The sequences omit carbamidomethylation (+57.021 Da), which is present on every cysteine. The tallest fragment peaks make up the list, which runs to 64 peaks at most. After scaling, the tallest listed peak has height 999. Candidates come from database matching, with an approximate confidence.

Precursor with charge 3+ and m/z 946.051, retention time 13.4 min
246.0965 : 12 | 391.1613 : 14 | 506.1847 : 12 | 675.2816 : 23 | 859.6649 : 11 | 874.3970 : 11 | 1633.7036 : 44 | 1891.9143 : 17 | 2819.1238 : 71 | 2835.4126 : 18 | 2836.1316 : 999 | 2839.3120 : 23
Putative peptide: FNEDCYCTIGQVGNTQHMNEM[Oxidation]SGK
Estimated confidence: outside chance
Other candidates: FNEDCYCTIGQVGNTQHM[Oxidation]NEMSGK, outside chance
The peaks do not settle the modification site.
Ion assignments (best match):
- 675.2816: y12²⁺
- 1633.7036: y15
- 391.1613: b3
- 506.1847: b4
- 2836.1316: parent

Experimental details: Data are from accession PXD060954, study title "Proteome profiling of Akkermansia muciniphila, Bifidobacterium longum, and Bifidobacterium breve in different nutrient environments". Taxonomy: Akkermansia muciniphila ATCC BAA-835. Experimental condition: strain: ATCC BAA-835; treatment: monoculture; medium: BHI base medium; material: cell pellet; time: 24 h. Digested with trypsin. Data acquired on timsTOF Pro.